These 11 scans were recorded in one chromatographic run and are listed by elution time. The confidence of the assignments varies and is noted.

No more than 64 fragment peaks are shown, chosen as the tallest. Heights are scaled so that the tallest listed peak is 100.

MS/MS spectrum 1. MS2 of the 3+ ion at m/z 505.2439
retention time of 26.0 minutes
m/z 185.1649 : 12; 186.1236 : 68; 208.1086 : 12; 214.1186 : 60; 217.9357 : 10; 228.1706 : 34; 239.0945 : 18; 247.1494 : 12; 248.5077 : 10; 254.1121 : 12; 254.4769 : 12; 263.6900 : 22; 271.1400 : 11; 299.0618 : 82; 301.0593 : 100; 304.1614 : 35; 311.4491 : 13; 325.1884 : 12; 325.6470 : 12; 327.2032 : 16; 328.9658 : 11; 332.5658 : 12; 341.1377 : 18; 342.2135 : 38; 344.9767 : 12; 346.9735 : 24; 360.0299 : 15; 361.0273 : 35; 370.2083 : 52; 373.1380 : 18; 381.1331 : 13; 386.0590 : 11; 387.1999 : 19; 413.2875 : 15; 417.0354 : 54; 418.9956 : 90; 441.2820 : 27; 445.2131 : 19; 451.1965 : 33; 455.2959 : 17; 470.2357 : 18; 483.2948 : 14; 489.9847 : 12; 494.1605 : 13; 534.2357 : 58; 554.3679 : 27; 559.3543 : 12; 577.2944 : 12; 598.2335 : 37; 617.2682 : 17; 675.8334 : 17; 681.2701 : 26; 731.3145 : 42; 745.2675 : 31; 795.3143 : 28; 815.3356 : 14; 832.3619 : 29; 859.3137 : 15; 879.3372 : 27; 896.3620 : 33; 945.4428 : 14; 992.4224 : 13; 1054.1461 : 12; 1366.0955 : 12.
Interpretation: VKNVITNM[Oxidation]MM[Dioxidation]ER
Chance of being right: 45%
Other candidates: VKNVITNM[Oxidation]M[Dioxidation]MER (prob. 35%); VKNVITNMM[Dioxidation]M[Oxidation]ER (prob. 5%)
Explained peaks (first sequence): 228.1706 -> b2; 304.1614 -> y2; 325.1884 -> b3-NH3; 341.1377 -> y5-CH4SO++; 342.2135 -> b3; 373.1380 -> y5++; 413.2875 -> a4; 441.2820 -> b4; 554.3679 -> b5; 598.2335 -> y4; 681.2701 -> y5-CH4SO; 745.2675 -> y5; 795.3143 -> y6-CH4SO; 859.3137 -> y6; 896.3620 -> y7-CH4SO

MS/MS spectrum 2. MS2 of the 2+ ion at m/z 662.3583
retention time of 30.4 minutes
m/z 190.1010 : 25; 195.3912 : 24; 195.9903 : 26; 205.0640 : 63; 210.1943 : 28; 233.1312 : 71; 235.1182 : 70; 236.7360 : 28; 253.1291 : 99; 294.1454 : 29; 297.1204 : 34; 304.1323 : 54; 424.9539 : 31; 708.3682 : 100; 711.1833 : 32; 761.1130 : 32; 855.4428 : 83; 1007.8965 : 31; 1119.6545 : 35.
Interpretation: GM[Oxidation]VIAKPGSITPH
Chance of being right: 60%
Explained peaks: 205.0640 -> b2; 235.1182 -> y2-H2O; 253.1291 -> y2; 304.1323 -> b3; 708.3682 -> y7; 1119.6545 -> y11

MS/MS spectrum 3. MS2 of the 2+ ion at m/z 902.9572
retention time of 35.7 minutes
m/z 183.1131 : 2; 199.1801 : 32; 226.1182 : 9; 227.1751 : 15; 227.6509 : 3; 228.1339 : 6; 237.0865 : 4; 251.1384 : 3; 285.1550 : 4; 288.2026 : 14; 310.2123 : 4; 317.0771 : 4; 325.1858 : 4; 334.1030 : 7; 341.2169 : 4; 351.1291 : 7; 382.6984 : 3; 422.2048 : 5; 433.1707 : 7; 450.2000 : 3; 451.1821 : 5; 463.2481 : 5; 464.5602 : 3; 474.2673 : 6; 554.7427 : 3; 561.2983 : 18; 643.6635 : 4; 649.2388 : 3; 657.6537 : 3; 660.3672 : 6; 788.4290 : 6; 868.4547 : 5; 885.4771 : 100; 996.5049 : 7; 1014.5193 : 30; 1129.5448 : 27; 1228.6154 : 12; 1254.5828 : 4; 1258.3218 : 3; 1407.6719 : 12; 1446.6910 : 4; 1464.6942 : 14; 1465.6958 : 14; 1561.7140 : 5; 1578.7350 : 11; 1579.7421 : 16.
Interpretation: unassigned

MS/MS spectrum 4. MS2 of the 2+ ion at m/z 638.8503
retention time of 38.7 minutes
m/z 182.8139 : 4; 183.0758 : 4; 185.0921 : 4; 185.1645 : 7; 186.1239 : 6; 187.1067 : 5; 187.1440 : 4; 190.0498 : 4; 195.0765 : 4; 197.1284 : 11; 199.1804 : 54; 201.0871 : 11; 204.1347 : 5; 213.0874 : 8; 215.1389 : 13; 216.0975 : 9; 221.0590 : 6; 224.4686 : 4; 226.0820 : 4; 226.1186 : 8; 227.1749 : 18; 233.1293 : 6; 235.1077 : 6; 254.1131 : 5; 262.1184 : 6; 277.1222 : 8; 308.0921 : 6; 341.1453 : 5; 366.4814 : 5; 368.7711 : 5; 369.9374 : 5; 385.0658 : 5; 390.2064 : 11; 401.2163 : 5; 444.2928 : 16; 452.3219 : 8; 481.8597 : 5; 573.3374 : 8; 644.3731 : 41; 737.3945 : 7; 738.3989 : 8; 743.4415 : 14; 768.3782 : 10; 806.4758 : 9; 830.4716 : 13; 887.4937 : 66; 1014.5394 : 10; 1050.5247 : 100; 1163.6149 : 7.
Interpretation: LLM[Dioxidation]GSVAEAVVR
Chance of being right: 90%
Calculated mass: 1275.6857 Da | Cleavages seen: 8 of 11 | Stretches of unproven order: A9-R12
Explained peaks: 183.0758 -> AE-H2O internal; 187.1067 -> SV internal; 199.1804 -> a2; 201.0871 -> AE internal; 221.0590 -> M[Dioxidation]G internal; 227.1749 -> b2; 277.1222 -> LM[Dioxidation] internal; 308.0921 -> M[Dioxidation]GS internal; 390.2064 -> b3; 444.2928 -> y4; 573.3374 -> y5; 644.3731 -> y6; 743.4415 -> y7; 830.4716 -> y8; 887.4937 -> y9; 1050.5247 -> y10; 1163.6149 -> y11

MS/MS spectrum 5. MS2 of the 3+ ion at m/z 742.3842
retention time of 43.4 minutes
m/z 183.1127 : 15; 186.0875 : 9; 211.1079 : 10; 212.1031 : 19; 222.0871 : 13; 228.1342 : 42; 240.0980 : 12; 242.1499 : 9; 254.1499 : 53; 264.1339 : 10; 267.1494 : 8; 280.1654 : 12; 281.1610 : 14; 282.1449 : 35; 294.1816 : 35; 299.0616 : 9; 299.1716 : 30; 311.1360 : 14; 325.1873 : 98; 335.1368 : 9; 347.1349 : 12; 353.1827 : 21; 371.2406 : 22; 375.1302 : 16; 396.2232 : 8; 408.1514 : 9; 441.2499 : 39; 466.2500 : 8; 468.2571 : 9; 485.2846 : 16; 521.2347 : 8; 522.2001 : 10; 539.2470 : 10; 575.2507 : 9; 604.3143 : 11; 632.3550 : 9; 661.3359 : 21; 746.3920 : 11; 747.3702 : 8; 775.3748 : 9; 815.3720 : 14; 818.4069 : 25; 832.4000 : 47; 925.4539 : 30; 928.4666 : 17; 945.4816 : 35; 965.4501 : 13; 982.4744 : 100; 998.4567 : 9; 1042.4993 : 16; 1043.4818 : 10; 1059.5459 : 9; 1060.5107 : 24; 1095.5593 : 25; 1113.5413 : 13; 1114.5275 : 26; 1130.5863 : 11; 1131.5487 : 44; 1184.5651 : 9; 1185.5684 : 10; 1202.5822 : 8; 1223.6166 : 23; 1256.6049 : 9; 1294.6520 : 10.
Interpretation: unassigned

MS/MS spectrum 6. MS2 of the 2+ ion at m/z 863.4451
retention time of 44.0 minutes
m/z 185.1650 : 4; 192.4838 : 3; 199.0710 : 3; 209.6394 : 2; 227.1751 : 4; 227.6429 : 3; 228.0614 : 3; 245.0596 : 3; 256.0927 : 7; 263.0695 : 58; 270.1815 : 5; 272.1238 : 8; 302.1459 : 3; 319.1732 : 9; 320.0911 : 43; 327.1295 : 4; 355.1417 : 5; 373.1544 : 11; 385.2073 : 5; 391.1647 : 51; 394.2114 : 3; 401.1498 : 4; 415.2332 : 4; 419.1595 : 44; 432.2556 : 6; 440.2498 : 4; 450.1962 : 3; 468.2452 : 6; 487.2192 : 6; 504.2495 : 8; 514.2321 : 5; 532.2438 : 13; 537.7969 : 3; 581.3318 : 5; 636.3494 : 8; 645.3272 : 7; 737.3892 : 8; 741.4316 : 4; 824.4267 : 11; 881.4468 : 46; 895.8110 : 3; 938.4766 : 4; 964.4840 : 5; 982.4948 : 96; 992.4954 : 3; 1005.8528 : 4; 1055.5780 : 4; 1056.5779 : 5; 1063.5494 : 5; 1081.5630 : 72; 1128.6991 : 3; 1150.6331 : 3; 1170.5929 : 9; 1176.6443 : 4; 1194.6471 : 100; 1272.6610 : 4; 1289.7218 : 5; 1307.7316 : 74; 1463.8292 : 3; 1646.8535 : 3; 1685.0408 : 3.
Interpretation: M[Oxidation]DGVILVTGSTGFIGSR
Chance of being right: 99%
Calculated mass: 1724.8767 Da | Cleavages seen: 12 of 16 | Stretches of unproven order: M1-D2, G12-F13, G15-R17
Explained peaks: 199.0710 -> b2-CH4SO; 227.1751 -> IL internal; 245.0596 -> b2-H2O; 256.0927 -> b3-CH4SO; 263.0695 -> b2; 270.1815 -> GVI internal; 272.1238 -> DGV internal; 302.1459 -> y3-NH3; 319.1732 -> y3; 320.0911 -> b3; 385.2073 -> DGVI internal; 391.1647 -> a4; 401.1498 -> b4-H2O; 415.2332 -> y4-NH3; 419.1595 -> b4; 432.2556 -> y4; 468.2452 -> b5-CH4SO; 504.2495 -> a5; 514.2321 -> b5-H2O; 532.2438 -> b5; 581.3318 -> b6-CH4SO; 636.3494 -> y6; 645.3272 -> b6; 737.3892 -> y7; 824.4267 -> y8; 881.4468 -> y9; 964.4840 -> y10-H2O; 982.4948 -> y10; 1063.5494 -> y11-H2O; 1081.5630 -> y11; 1176.6443 -> y12-H2O; 1194.6471 -> y12; 1289.7218 -> y13-H2O; 1307.7316 -> y13; 1463.8292 -> y15

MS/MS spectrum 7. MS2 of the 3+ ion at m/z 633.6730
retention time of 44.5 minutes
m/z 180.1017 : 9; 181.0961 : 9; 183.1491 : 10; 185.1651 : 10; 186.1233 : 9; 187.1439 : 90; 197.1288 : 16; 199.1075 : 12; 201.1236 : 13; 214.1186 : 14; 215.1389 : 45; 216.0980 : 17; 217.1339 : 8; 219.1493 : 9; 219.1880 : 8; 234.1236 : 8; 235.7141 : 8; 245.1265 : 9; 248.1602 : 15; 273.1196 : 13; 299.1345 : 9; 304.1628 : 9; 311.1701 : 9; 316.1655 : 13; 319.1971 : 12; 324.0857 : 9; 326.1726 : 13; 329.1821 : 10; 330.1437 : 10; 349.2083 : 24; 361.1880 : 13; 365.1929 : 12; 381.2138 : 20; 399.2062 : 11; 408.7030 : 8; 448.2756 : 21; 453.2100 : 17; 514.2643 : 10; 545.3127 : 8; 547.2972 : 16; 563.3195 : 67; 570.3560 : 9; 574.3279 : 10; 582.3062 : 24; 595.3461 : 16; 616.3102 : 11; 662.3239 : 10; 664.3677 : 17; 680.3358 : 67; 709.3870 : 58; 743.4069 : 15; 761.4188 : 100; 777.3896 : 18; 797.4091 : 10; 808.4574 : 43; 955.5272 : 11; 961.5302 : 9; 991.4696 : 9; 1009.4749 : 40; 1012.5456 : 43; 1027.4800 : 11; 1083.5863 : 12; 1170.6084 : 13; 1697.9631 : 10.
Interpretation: TIISQGGASAGFVNFVTTK as its M+1 isotope
Chance of being right: 99%
Calculated mass: 1896.9945 Da | Cleavages seen: 11 of 18 | Stretches of unproven order: T1-I2, I3-A8, T18-K19
Explained peaks: 187.1439 -> a2; 197.1288 -> b2-H2O; 215.1389 -> b2; 216.0980 -> GAS internal; 248.1602 -> y2; 273.1196 -> SQG internal; 304.1628 -> GFV internal; 311.1701 -> ISQ-H2O internal; 329.1821 -> ISQ internal; 349.2083 -> y3; 361.1880 -> FVN internal; 448.2756 -> y4; 595.3461 -> y5; 709.3870 -> y6; 777.3896 -> y16-NH3++; 797.4091 -> b9-H2O; 808.4574 -> y7; 955.5272 -> y8; 1012.5456 -> y9; 1083.5863 -> y10; 1170.6084 -> y11

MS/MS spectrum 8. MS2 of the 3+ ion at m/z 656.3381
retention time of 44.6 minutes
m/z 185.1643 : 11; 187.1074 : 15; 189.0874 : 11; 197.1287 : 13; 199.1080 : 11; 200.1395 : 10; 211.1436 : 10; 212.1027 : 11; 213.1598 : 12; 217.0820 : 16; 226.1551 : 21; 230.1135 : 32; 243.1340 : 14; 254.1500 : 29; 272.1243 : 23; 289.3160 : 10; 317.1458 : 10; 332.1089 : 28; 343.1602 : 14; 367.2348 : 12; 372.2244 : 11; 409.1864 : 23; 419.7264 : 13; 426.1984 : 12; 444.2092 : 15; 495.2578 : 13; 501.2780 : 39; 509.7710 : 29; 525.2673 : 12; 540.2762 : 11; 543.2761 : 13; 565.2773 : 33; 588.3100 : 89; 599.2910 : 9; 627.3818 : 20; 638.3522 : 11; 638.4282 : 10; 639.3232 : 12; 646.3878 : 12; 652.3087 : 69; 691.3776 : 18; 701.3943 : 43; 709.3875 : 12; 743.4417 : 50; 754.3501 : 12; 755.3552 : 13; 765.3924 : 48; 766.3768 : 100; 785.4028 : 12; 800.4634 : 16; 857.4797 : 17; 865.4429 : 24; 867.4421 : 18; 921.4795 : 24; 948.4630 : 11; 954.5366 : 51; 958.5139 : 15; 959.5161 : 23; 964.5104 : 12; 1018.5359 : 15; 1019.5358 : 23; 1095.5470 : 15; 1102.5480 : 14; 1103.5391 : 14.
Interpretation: TAGVDVIEYPGVLSGVSM[Oxidation]R as its M+1 isotope
Chance of being right: 99%
Calculated mass: 1964.9877 Da | Cleavages seen: 11 of 18 | Stretches of unproven order: T1-G3, V4-D5, I7-E8, G15-V16, S17-R19
Explained peaks: 212.1027 -> b3-H2O; 230.1135 -> b3; 254.1500 -> PGV internal; 272.1243 -> GVD internal; 343.1602 -> AGVD internal; 367.2348 -> PGVL internal; 409.1864 -> y3; 426.1984 -> b5-H2O; 444.2092 -> b5; 501.2780 -> y5-CH4SO; 509.7710 -> y10++; 525.2673 -> b6-H2O; 543.2761 -> b6; 565.2773 -> y5; 588.3100 -> y6-CH4SO; 638.3522 -> b7-H2O; 652.3087 -> y6; 701.3943 -> y7-CH4SO; 765.3924 -> y7; 785.4028 -> b8; 800.4634 -> y8-CH4SO; 857.4797 -> y9-CH4SO; 921.4795 -> y9; 948.4630 -> b9; 954.5366 -> y10-CH4SO; 1018.5359 -> y10; 1019.5358 -> y10 13C; 1102.5480 -> b11

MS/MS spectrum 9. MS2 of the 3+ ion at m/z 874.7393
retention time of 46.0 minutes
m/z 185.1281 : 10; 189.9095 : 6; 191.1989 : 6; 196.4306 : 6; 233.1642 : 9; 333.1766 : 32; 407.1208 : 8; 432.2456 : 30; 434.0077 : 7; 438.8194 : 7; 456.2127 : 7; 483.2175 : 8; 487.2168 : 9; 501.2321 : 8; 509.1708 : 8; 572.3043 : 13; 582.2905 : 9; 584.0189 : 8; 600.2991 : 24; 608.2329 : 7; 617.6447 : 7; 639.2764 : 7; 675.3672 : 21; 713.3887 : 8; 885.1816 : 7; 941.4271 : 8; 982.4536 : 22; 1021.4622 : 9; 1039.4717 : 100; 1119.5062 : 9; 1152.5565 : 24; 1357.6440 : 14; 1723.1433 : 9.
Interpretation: LGGSDAVISGM[Oxidation]DFGFIGGSM[Dioxidation]GSVVGEK
Chance of being right: 40%
Explained peaks: 333.1766 -> y3; 407.1208 -> SGM[Oxidation]D internal; 432.2456 -> y4; 483.2175 -> b6-H2O; 501.2321 -> b6; 572.3043 -> a7; 582.2905 -> b7-H2O; 600.2991 -> b7; 675.3672 -> y7; 713.3887 -> b8; 982.4536 -> y10; 1021.4622 -> y11-H2O; 1039.4717 -> y11; 1119.5062 -> b12; 1152.5565 -> y12

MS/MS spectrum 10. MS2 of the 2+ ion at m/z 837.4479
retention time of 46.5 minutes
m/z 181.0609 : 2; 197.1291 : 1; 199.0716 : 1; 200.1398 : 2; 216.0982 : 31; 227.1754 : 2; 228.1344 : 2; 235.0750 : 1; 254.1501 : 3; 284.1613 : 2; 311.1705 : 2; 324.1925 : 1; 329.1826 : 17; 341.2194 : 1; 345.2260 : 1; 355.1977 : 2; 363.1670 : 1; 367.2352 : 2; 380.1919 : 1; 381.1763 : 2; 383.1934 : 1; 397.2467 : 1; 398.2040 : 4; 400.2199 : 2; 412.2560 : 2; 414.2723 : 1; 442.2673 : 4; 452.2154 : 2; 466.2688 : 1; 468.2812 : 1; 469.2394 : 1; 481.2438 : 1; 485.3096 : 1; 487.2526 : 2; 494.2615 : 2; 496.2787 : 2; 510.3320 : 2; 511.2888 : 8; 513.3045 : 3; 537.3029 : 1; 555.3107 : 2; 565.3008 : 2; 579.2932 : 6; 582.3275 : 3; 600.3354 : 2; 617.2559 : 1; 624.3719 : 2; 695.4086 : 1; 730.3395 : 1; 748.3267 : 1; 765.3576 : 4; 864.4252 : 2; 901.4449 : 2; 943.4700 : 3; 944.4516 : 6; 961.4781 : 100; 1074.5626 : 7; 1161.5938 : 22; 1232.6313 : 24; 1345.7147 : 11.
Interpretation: TNILASIPVGEAM[Dioxidation]LGR
Chance of being right: 90%
Calculated mass: 1672.8818 Da | Cleavages seen: 10 of 15 | Stretches of unproven order: T1-N2, G10-E11, A12-M13, L14-R16
Explained peaks: 197.1291 -> PV internal; 199.0716 -> b2-NH3; 200.1398 -> NI-CO internal; 216.0982 -> b2; 227.1754 -> IL internal; 228.1344 -> NI internal; 235.0750 -> AM[Dioxidation] internal; 254.1501 -> PVG internal; 311.1705 -> b3-H2O; 329.1826 -> b3; 341.2194 -> NIL internal; 345.2260 -> y3; 367.2352 -> IPVG internal; 383.1934 -> PVGE internal; 397.2467 -> SIPV internal; 412.2560 -> NILA internal; 414.2723 -> a4; 442.2673 -> b4; 481.2438 -> y9++; 485.3096 -> a5; 496.2787 -> b5-NH3; 513.3045 -> b5; 579.2932 -> y5; 582.3275 -> b6-H2O; 600.3354 -> b6; 695.4086 -> b7-H2O; 748.3267 -> y7-NH3; 765.3576 -> y7; 864.4252 -> y8; 943.4700 -> y9-H2O; 944.4516 -> y9-NH3; 961.4781 -> y9; 1074.5626 -> y10; 1161.5938 -> y11; 1232.6313 -> y12; 1345.7147 -> y13

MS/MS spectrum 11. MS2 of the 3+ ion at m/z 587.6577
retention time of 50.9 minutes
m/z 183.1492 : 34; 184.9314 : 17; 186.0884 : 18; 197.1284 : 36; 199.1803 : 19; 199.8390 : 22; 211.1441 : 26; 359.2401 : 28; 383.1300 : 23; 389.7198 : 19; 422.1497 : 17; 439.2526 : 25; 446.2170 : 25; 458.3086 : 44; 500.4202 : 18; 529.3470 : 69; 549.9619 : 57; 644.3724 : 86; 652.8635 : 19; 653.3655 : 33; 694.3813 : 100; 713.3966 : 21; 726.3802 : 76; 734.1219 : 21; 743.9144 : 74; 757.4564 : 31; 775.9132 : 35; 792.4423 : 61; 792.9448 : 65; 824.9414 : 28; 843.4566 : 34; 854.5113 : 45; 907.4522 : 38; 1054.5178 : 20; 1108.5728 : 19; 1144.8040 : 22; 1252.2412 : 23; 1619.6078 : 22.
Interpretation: LPVM[Oxidation]SVLEPLDAVALR plus a sodium ion in place of a proton (+21.982 Da), site not determined
Chance of being right: 90%
Explained peaks: 183.1492 -> a2; 211.1441 -> b2; 359.2401 -> y3; 458.3086 -> y4; 529.3470 -> y5; 549.9619 -> y15+++; 644.3724 -> y6; 652.8635 -> y12++; 694.3813 -> y13-CH4SO++; 726.3802 -> y13++; 743.9144 -> y14-CH4SO++; 757.4564 -> y7; 775.9132 -> y14++; 843.4566 -> b8-CH4SO; 854.5113 -> y8; 907.4522 -> b8

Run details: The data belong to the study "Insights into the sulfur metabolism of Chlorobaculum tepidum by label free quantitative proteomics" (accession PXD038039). Derived from Chlorobaculum tepidum TLS. Conditions of this sample: material: extracellular sulfur globules; time: 40 hours post incubation. Proteolysis was carried out with trypsin. For these spectra the fragmentation method was HCD.